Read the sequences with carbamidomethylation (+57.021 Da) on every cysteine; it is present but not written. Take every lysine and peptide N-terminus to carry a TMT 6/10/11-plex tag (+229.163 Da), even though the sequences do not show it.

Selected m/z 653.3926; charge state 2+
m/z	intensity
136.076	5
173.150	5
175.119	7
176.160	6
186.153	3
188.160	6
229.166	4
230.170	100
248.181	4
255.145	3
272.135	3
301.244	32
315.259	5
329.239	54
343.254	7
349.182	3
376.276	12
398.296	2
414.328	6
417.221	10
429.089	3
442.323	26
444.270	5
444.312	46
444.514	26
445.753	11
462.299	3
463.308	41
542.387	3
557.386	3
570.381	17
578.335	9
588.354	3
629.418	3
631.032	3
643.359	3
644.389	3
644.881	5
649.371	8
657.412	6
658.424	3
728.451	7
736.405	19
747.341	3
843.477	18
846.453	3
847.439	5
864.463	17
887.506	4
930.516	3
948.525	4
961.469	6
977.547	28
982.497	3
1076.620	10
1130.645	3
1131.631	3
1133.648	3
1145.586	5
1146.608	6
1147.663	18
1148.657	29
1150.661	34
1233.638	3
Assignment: VIQSADSK
Confidence: secure, 99%
Alternatives: n/a
Mods: only the fixed ones
Elemental formula: C51[13C]8H102N12[15N]2O18
Monoisotopic mass: 1304.7706 Da
Cleavages seen: 7 of 7
Protein: Importin 5 (Ipo5, A0ABK0LAL4)
Neutral mass: 1304.771 Da
Annotation: y1 = 376.28, y2 = 463.31, y3 = 578.34, y4 = 649.37, y5 = 736.41, y6 = 864.46, y7 = 977.55, b1 = 329.24, b2 = 442.32, b3 = 570.38, b4 = 657.41, b5 = 728.45, b6 = 843.48, b7 = 930.52, y6-H2O = 846.45, y6-NH3 = 847.44, a1 = 301.24, a2 = 414.33, a3 = 542.39, a4 = 629.42, precursor-H2O 2+ = 644.39, precursor-NH3 2+ = 644.88, whole tag = 230.17

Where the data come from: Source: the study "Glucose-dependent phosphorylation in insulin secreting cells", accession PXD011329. Taxon: Rattus norvegicus. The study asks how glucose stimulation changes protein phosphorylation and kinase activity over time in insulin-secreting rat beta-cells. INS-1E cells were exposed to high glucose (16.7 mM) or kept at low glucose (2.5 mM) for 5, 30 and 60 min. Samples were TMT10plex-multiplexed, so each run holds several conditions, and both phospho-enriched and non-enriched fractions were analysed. Experimental condition: strain: INS-1E; material: cell lysate; medium: Krebs-Ringer bicarbonate HEPES buffer; multiplexed conditions: high glucose 16.7 mM and low glucose 2.5 mM at 5, 30 and 60 min. Protein cleavage by trypsin. Run on LTQ Orbitrap Elite.